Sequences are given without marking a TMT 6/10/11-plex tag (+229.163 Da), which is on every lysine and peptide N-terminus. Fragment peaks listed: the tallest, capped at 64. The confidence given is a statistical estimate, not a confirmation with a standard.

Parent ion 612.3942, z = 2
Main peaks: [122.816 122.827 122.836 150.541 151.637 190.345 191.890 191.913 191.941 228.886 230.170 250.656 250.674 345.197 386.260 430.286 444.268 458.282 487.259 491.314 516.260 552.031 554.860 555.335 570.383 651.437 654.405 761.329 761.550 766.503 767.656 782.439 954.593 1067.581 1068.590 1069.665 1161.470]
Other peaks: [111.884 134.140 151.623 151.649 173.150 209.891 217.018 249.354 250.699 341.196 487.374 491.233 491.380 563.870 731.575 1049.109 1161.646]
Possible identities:
1. DIPVPKP: high
Monoisotopic mass: 1222.7691 Da
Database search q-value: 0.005
From protein: Alcohol dehydrogenase 1 (ADH1, P00330)
Observed mass: 1222.774 Da
Termini: one end was not made by the enzyme
Peaks accounted for: 570.38 (y(3)) | 766.50 (y(5)) | 345.20 (b(1)) | 458.28 (b(2)) | 555.34 (b(3)) | 654.41 (b(4)) | 554.86 (b(6)++) | 651.44 (y(4)-H2O) | 430.29 (a(2)) | 230.17 (cleaved tag)

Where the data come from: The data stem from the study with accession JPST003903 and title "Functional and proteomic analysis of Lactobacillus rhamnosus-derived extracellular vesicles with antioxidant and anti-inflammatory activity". Organism of origin: Lacticaseibacillus rhamnosus. Vesicles lysed in 8 M urea, reduced with DTT, alkylated with iodoacetamide, trypsin digested, C18 desalted, TMT 6-plex labelled and pooled; nano-LC on PepMap C18 50 cm, 180 min gradient, Orbitrap Exploris 480. Sample conditions: strain: BS-Pro-8 (KCTC 15876BP); material: bacterial vesicles (extracellular vesicles and cell-derived vesicles, pooled); method: TMT 6-plex, nano-LC C18, Orbitrap Exploris 480; tmt channels: extracellular vesicles and cell-derived vesicles. Digestion protease: trypsin. Fragmented using HCD.